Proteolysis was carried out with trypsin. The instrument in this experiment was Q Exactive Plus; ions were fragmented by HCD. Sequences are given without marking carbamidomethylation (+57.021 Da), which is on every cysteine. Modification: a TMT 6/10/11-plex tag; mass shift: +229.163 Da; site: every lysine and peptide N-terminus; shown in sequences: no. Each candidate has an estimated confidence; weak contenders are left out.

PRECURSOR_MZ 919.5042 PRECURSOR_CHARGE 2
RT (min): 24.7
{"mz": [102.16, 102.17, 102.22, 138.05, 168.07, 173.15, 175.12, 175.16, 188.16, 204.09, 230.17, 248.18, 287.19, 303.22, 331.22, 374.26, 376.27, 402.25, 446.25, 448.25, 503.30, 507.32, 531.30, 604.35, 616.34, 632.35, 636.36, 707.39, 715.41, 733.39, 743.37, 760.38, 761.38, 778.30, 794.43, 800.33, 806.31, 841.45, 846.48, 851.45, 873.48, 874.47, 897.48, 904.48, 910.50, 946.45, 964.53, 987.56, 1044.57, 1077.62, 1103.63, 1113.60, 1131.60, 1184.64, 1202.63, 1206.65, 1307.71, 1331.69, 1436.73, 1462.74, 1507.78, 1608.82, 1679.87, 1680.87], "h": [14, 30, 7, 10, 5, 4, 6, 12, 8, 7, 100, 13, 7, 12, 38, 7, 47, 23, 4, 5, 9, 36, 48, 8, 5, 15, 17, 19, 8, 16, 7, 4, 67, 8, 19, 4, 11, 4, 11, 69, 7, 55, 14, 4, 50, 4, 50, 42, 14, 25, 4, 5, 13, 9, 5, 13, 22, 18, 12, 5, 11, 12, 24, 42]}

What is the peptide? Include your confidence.
* TAETEILGSAEMK 99%

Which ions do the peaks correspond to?
whole tag 230.17; a1 303.22; b1 331.22; a2 374.26; y1 376.27; b2 402.25; a3 503.30; y2 507.32; b3 531.30; b4 632.35; y3 636.36; y4 707.39; a5 733.39; b5-18 743.37; b5 761.38; y5 794.43; a6 846.48; y6 851.45; b6 874.47; parent-18(2+) 910.50; y7 964.53; b7 987.56; b8 1044.57; y8 1077.62; b9-18 1113.60; b9 1131.60; b10-18 1184.64; b10 1202.63; y9 1206.65; y10 1307.71; b11 1331.69; b12 1462.74; y12 1507.78